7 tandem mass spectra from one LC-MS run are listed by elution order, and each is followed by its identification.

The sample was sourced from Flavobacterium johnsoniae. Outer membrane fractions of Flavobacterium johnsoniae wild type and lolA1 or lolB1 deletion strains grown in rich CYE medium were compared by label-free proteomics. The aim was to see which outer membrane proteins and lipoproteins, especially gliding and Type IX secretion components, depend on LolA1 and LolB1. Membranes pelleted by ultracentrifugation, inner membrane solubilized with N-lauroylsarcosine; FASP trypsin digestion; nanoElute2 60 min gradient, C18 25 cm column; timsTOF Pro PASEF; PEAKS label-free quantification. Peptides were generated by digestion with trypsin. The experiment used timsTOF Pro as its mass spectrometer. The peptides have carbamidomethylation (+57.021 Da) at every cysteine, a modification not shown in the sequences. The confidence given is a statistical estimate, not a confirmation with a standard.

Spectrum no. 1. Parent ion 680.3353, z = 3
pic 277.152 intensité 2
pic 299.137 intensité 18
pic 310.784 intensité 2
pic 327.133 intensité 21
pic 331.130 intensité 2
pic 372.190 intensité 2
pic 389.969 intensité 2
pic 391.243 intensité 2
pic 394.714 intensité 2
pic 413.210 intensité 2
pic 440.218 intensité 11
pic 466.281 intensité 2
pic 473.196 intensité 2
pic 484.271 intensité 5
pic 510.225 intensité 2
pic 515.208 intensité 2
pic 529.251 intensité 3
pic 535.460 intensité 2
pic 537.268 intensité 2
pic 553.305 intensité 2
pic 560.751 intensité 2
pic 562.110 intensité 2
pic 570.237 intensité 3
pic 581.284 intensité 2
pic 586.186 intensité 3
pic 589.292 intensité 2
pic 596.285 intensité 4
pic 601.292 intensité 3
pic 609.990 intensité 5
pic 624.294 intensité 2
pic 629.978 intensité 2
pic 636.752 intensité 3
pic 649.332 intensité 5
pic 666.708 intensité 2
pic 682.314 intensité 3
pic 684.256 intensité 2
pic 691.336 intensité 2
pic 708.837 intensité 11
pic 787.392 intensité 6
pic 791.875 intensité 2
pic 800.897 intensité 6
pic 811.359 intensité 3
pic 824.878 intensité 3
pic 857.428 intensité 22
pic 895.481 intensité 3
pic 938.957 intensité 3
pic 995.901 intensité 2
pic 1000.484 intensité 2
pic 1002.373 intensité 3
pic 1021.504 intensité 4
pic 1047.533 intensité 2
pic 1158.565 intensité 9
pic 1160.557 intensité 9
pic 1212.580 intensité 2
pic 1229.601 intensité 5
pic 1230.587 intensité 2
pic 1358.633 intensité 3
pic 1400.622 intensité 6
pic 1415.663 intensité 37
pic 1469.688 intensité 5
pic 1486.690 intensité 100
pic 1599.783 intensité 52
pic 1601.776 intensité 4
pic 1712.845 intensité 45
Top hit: YYIIAGEASGDLHGSNLMK 99%
Modified residues: none
Cleavages seen: 9 of 18
Order not fixed by the main ion series: S9-H13, G14-N16, L17-K19
Fragment assignments:
- int. YI, 277.152
- a2, 299.137
- b2, 327.133
- int. GSNL, 372.190
- y3, 391.243
- b3, 440.218
- b4, 553.305
- y6, 649.332
- y16-NH3^2, 791.875
- b16^2, 824.878
- y11, 1158.565
- y12-NH3, 1212.580
- y12, 1229.601
- y13, 1358.633
- y14, 1415.663
- y15-NH3, 1469.688
- y15, 1486.690
- y16, 1599.783
- y17, 1712.845

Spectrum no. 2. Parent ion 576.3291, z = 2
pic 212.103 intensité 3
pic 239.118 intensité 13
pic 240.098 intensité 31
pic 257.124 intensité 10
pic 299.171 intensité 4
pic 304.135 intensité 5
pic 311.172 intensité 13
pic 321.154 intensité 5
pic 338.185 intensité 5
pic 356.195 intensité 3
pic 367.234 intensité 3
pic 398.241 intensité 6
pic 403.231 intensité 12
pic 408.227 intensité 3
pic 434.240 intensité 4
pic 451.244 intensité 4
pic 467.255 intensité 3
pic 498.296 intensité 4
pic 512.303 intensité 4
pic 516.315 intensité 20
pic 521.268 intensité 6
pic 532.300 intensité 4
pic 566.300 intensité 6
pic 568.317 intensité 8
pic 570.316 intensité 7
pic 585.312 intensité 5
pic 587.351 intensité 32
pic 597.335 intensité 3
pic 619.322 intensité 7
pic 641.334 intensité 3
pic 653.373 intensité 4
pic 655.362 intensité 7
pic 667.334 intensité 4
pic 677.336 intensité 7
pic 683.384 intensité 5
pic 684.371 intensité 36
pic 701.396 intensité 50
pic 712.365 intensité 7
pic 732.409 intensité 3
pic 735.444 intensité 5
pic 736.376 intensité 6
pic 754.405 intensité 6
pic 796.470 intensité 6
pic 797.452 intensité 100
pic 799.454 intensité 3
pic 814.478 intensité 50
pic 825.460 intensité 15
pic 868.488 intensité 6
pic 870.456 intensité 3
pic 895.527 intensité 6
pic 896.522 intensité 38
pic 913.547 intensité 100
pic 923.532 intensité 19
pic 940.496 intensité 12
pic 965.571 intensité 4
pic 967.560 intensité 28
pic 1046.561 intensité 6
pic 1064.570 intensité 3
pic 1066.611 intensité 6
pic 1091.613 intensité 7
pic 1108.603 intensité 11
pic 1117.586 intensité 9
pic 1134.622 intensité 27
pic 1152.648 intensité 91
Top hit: IDRLTSKYR 85%
Modified residues: none
Cleavages seen: 3 of 8
Protein match: Regulator (BKM63_08775, A0A1J7CB65)
Order not fixed by the main ion series: I1-D2, R3-L4, T5-K7, Y8-R9
Fragment assignments:
- y2-NH3, 321.154
- y2, 338.185
- b4, 498.296
- b7-H2O, 796.470
- b7-NH3, 797.452
- b7, 814.478
- y7, 923.532

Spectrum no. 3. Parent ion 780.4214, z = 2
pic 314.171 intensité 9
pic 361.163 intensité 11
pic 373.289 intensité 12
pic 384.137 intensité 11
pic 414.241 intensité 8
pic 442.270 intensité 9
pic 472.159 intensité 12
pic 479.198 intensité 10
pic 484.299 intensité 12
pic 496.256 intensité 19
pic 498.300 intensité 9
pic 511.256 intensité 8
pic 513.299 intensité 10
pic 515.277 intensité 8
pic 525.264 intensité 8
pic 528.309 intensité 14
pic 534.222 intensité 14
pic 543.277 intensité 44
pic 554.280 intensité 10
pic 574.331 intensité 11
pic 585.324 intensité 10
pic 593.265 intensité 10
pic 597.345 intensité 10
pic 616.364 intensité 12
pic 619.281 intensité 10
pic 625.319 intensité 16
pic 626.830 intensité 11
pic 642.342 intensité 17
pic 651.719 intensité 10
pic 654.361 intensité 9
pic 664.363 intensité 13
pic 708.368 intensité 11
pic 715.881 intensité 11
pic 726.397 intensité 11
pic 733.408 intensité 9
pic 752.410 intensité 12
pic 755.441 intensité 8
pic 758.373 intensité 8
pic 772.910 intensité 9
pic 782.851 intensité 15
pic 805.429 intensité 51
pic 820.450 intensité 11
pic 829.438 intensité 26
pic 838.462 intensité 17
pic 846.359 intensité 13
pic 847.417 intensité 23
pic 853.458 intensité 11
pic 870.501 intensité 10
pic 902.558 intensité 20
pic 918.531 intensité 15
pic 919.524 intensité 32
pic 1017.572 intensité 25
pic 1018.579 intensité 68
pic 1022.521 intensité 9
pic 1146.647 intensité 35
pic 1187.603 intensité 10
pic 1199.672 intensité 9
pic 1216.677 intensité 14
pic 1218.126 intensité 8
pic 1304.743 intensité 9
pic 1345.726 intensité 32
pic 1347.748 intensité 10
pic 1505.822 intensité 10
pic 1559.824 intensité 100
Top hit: TLEAQVITSEDLLK 90%
Modified residues: none
Cleavages seen: 5 of 13
Order not fixed by the main ion series: T1-L2, A4-Q5, T8-K14
Fragment assignments:
- int. LEA, 314.171
- b5-H2O, 525.264
- b5, 543.277
- b6-NH3, 625.319
- b6, 642.342
- y12-H2O^2, 664.363
- b7, 755.441
- y7, 805.429
- b8-H2O, 838.462
- y8, 918.531
- y9, 1017.572
- y11-NH3, 1199.672
- y11, 1216.677
- y12, 1345.726

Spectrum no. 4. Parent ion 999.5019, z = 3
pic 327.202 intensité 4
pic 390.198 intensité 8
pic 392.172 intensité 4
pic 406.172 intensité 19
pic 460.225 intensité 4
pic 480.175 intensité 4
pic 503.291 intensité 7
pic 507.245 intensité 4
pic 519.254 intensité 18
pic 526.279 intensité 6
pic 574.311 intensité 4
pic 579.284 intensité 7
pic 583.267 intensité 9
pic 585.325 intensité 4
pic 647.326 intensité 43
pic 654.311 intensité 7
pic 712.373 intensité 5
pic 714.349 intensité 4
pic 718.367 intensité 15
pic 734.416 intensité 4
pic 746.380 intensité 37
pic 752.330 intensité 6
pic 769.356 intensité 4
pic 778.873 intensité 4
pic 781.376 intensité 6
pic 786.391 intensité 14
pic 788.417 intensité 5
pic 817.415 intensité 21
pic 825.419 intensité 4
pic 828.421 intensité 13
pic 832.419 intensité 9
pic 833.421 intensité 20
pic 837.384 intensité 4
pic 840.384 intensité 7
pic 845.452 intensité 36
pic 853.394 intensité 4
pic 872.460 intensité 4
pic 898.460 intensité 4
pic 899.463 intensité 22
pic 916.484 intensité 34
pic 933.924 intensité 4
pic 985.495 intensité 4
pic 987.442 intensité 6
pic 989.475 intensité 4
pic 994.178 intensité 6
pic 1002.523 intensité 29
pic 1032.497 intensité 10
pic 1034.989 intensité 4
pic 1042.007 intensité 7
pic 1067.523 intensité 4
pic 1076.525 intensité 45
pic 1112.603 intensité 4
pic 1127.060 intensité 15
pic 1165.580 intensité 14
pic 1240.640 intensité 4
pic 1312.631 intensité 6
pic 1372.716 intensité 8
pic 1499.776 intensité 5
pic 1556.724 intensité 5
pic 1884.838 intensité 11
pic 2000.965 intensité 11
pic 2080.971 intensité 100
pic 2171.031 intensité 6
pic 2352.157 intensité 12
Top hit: NQYLQVVAPVGNSAGADFYGINAGSIENK 99%
Modified residues: none
Cleavages seen: 15 of 28
Protein match: TonB-linked outer membrane protein, SusC/RagA family (SAMN05444388_10228, A0A1M5IBV6)
Order not fixed by the main ion series: N1-Y3, P9-V10, G11-A16, G20-I21, A23-S25, E27-K29
Fragment assignments:
- int. QVV, 327.202
- y3, 390.198
- b3, 406.172
- y4, 503.291
- b4, 519.254
- b5, 647.326
- y13^2, 714.349
- y7, 718.367
- b6, 746.380
- y15-H2O^2, 769.356
- b7-NH3, 828.421
- y8, 832.419
- b7, 845.452
- b8-NH3, 899.463
- b8, 916.484
- y19-H2O^2, 933.924
- y10-NH3, 985.495
- y10, 1002.523
- y21-NH3^2, 1032.497
- y22-H2O^2, 1067.523
- y22^2, 1076.525
- b10, 1112.603
- y11, 1165.580
- y12, 1312.631
- y19, 1884.838
- y21, 2080.971

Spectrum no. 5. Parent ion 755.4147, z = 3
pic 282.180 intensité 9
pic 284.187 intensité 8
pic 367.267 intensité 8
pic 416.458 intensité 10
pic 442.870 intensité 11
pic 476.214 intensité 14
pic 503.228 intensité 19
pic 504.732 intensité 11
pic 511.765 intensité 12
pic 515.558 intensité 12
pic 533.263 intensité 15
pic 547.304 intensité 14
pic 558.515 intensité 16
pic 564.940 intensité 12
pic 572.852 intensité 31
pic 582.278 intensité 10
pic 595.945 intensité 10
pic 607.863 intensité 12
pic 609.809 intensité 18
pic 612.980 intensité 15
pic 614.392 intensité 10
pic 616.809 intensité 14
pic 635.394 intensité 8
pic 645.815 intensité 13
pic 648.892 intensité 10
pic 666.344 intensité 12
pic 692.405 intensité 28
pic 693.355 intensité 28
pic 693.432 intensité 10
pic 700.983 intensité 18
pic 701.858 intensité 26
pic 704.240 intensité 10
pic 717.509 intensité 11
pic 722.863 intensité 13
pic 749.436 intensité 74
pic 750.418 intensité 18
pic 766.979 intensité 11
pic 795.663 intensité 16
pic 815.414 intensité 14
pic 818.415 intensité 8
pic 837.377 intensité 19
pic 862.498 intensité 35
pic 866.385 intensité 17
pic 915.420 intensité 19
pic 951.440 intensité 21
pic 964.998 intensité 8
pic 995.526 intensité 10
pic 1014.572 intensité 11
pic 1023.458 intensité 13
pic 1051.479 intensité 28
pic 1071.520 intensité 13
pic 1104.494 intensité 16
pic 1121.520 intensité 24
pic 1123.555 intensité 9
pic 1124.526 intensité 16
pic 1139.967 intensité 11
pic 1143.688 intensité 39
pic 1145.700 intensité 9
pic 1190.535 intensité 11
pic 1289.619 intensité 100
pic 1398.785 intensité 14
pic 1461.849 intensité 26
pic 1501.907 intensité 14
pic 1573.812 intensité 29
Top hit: LASGNAHADNVAPALLGGFTLVR 90%
Modified residues: none
Cleavages seen: 9 of 22
Protein match: Homoserine kinase (thrB, A0A1M5PD85)
Order not fixed by the main ion series: L1-D9, P13-A14, F19-R23
Fragment assignments:
- int. PAL, 282.180
- b10^2, 476.214
- y12^2, 607.863
- y5, 635.394
- y13-NH3^2, 648.892
- y6, 692.405
- b15-NH3^2, 693.355
- b15^2, 701.858
- y7, 749.436
- b18^2, 815.414
- b9, 837.377
- y8, 862.498
- b10, 951.440
- b12-NH3, 1104.494
- b12, 1121.520
- y11, 1143.688
- b14, 1289.619

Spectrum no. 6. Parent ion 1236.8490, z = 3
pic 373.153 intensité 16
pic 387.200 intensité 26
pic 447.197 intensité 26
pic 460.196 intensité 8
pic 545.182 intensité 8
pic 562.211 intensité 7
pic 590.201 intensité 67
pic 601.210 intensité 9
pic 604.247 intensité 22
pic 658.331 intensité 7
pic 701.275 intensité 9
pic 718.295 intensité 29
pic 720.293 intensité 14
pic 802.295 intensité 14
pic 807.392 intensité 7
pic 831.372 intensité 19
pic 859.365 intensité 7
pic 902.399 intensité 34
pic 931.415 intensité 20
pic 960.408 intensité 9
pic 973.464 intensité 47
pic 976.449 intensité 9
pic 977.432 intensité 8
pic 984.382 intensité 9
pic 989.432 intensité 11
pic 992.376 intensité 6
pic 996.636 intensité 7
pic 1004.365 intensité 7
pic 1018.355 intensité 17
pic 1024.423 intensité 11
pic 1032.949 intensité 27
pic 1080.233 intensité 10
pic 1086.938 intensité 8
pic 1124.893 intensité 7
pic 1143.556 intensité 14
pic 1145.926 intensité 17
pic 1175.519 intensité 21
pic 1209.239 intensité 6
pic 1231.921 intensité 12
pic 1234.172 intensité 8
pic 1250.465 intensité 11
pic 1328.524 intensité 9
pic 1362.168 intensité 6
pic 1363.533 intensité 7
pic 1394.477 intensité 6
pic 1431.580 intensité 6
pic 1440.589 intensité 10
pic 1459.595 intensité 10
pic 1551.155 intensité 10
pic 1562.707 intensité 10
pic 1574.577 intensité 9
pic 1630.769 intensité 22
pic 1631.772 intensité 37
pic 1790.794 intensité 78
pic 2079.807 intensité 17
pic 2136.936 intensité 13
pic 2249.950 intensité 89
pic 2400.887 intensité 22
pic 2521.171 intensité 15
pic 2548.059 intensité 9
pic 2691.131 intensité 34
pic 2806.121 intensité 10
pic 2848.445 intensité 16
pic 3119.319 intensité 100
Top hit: (pyro)-QFNGCPDTDGDGIVDASDACPNEFGLAALNGCPDR 90%
Modified residues: cyclisation to pyroglutamate on the N-terminus
Cleavages seen: 16 of 34
Protein match: Thrombospondin type 3 repeat-containing protein (SAMN05444388_109118, A0A1M5S404)
Order not fixed by the main ion series: Q1-N3, G4-C5, P6-D7, T8-D9, G10-V14, A16-D18, P21-F24, G25-L26, G31-C32, P33-R35
Fragment assignments:
- b3, 373.153
- y3, 387.200
- a5, 562.211
- b5, 590.201
- int. PDTDGD, 601.210
- y5, 604.247
- y6-NH3, 701.275
- y6, 718.295
- b7, 802.295
- y7, 831.372
- y8, 902.399
- y17^2, 931.415
- y9, 973.464
- b9, 1018.355
- y11, 1143.556
- a14, 1431.580
- b14, 1459.595
- y30-H2O^2, 1551.155
- b15, 1574.577
- y15, 1630.769
- y15 isotope, 1631.772
- y16, 1790.794
- y21, 2249.950
- b23-H2O, 2400.887
- y26, 2691.131
- y30, 3119.319

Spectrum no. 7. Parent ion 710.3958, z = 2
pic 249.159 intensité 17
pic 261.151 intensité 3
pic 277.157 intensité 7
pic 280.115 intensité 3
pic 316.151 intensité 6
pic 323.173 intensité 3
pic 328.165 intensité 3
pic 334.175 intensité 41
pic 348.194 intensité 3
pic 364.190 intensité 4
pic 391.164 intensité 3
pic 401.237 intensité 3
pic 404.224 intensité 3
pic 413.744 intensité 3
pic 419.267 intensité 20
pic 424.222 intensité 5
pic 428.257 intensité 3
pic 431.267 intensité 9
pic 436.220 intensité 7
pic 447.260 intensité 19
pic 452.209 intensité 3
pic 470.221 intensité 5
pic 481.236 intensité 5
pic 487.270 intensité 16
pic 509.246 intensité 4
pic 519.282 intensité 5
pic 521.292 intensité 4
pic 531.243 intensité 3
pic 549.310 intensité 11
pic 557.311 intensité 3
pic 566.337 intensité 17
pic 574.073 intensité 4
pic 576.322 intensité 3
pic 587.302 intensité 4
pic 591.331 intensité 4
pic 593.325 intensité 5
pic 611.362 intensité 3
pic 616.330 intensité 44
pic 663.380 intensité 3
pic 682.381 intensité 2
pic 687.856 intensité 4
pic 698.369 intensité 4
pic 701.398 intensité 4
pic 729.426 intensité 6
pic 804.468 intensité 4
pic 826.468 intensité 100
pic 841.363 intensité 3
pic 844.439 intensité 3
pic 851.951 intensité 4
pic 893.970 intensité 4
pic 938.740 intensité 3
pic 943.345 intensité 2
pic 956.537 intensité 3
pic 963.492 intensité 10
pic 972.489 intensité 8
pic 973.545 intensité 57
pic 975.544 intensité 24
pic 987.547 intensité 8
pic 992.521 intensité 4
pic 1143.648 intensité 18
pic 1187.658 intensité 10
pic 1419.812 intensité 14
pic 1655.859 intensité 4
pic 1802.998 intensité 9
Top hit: YLGIFPLPGVSEK 99%
Modified residues: none
Cleavages seen: 7 of 12
Order not fixed by the main ion series: Y1-L2, G9-K13
Fragment assignments:
- a2, 249.159
- b2, 277.157
- int. VSE, 316.151
- b3, 334.175
- y8^2, 413.744
- a4, 419.267
- int. LGIF, 431.267
- b4, 447.260
- y9^2, 487.270
- y5, 519.282
- b5-H2O, 576.322
- y6, 616.330
- prec-H2O^2, 701.398
- y7, 729.426
- b7, 804.468
- y8, 826.468
- y9, 973.545
- y11, 1143.648